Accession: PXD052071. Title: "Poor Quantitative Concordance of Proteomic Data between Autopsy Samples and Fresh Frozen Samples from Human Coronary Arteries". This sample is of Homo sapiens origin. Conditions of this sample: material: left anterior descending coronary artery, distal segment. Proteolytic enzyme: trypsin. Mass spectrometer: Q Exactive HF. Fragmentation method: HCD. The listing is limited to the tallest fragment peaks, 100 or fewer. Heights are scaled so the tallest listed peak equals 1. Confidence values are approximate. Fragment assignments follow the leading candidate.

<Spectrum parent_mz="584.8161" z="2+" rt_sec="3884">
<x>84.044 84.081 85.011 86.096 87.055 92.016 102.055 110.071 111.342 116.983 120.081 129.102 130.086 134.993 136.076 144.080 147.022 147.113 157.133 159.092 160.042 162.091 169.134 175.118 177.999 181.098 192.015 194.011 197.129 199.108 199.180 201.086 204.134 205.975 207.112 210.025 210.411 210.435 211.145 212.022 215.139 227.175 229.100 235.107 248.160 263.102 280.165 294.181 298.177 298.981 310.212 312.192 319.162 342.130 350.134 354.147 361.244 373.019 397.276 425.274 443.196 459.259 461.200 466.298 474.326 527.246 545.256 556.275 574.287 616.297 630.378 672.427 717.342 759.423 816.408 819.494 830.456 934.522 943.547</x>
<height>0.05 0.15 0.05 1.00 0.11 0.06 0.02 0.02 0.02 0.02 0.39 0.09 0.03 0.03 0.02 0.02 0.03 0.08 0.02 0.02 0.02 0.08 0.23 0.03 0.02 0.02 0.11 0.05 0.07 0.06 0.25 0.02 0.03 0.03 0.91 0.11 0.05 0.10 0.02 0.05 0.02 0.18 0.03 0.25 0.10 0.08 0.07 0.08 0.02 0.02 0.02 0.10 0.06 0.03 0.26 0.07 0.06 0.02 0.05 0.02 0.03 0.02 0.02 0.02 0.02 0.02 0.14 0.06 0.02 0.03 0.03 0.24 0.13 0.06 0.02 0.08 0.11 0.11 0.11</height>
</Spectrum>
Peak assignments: 86.096: immonium L/I | 207.112: a_2 | 120.081: immonium F | 350.134: b_3 | 235.107: b_2 | 672.427: y_6 | 84.081: immonium K-NH3 | 934.522: y_8 | 312.192: int. PTL | 248.160: y_2 | 129.102: y_1-H2O | 819.494: y_7 | 263.102: int. FD | 294.181: int. PTL-H2O | 147.113: y_1 | 197.129: int. TL-H2O | 361.244: y_3 | 199.108: int. PT | 130.086: y_1-NH3 | 474.326: y_4 | 425.274: int. PTLI | 181.098: int. PT-H2O | 459.259: int. FPTL | 215.139: int. TL | 461.200: int. DFPT
Putative peptide: SFDFPTLITK, high, 99%
Modified residues: none
Calculated mass: 1167.6176 Da
Precursor error: +0.1 ppm
Explained intensity: 58%
Residues whose order the peaks leave open: S1-F2, P5-T6
Another precursor seems to contribute: ILLAELEQLK, charge 2, m/z 585.36; its peaks: 227.175: b_2 | 630.378: y_5 | 759.423: y_6 | 830.456: y_7 | 943.547: y_8